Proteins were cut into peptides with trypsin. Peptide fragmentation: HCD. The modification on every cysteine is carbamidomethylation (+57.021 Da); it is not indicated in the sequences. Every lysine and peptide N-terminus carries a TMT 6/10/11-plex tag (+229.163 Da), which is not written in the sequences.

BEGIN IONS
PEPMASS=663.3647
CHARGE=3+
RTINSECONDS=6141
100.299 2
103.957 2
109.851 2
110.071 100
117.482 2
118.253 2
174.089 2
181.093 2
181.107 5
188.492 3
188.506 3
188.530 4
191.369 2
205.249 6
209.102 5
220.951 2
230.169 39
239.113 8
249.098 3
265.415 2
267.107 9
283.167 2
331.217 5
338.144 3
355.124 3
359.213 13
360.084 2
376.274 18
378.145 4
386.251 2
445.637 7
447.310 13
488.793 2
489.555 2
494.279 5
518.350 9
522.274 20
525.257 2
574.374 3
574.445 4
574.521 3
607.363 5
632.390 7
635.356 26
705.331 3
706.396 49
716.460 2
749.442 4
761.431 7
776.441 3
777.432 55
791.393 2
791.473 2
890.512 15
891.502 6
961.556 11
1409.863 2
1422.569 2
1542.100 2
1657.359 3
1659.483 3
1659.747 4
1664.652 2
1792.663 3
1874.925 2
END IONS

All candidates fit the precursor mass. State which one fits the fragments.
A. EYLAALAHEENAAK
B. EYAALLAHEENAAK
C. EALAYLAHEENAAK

The peptide is EYLAALAHEENAAK (A). Matches (b and y ions) = 12 for A, 10 for B and 9 for C.

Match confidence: almost certain
What each peak is: 110.071 H immonium, 777.432 b5, 706.396 b4, 230.169 tag ion, 635.356 b3, 522.274 b2, 376.274 y1, 890.512 b6, 447.310 y2, 359.213 b1, 961.556 b7, 267.107 internal HE, 518.350 y3, 239.113 internal HE-CO, 761.431 y5, 632.390 y4, 891.502 b6 M+1, 494.279 a2, 331.217 a1, 181.107 internal AH-CO, 209.102 internal AH, 607.363 a3, 749.442 a5, 249.098 internal HE-H2O, 338.144 internal AHE